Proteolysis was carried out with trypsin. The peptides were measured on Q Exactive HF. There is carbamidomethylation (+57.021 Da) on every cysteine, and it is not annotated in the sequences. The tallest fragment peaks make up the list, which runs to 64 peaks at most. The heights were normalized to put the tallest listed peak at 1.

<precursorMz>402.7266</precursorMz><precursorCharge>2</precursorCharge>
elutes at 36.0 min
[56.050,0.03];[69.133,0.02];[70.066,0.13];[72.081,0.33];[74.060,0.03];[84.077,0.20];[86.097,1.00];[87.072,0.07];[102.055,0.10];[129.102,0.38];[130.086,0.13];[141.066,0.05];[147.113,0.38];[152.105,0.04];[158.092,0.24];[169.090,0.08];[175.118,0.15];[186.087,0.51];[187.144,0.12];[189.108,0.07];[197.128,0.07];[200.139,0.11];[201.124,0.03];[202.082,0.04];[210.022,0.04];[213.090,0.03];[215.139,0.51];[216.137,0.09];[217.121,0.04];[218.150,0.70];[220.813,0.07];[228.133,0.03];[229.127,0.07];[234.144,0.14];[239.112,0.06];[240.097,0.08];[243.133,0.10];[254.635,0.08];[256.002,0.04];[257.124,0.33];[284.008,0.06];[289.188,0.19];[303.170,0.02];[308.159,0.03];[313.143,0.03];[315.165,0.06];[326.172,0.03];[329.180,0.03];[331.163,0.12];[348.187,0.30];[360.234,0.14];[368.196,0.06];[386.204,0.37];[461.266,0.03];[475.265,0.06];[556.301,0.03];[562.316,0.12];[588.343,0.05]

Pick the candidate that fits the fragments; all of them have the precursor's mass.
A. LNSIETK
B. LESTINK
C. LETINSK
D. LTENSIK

It is C, LETINSK.

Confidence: 95%
Peaks accounted for:
mz,ion
74.060,imm(T)
86.097,imm(L/I)
102.055,imm(E)
129.102,y1-H2O
130.086,y1-NH3
147.113,y1
215.139,a2
234.144,y2
243.133,b2
315.165,internal INS
326.172,b3-H2O
329.180,internal TIN
331.163,y3-NH3
348.187,y3
461.266,y4
562.316,y5